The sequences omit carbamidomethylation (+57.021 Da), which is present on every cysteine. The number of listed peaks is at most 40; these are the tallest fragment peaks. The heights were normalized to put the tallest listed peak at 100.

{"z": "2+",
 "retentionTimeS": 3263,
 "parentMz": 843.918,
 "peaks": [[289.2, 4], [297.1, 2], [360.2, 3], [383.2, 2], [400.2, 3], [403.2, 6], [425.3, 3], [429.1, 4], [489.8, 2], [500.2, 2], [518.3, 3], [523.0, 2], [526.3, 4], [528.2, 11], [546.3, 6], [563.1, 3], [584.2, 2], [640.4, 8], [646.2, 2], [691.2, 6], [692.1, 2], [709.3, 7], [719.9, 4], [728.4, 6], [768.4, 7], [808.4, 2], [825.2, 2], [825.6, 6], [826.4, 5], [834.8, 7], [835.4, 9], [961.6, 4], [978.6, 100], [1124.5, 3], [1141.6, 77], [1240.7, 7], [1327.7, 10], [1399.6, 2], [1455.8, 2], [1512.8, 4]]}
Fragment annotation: 425.3 is y3 | 526.3 is y4 | 640.4 is y5 | 768.4 is y6 | 978.6 is y8 | 489.8 is y8^2 | 1141.6 is y9 | 1240.7 is y10 | 1327.7 is y11 | 1455.8 is y12 | 728.4 is y12^2 | 808.4 is y13^2 | 360.2 is b3 | 546.3 is b5 | 709.3 is b6 | 1399.6 is b12 | 1512.8 is b13 | 961.6 is y8-NH3 | 429.1 is b4-H2O | 528.2 is b5-H2O | 691.2 is b6-H2O | 518.3 is a5 | 692.1 is b6-H2O+i
Peptide: ACQSVYPLQNTHIR
Reliability: 99%
PTMs: only the fixed ones
Chemical formula: C72H115N23O22S
Share of listed intensity explained: 81%
Cleavages seen: 12 of 13
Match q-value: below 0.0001
Residues the ladder does not order: P7-L8

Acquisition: The sample is from Prymnesium parvum. Sample details: strain: 12B1; material: lyophilized cell pellet; extract: tryptic peptides (urea/SDS lysate). Proteins were proteolysed with trypsin. Which instrument and fragmentation? Orbitrap Fusion and CID. Fragment m/z values are accurate only to about 0.5.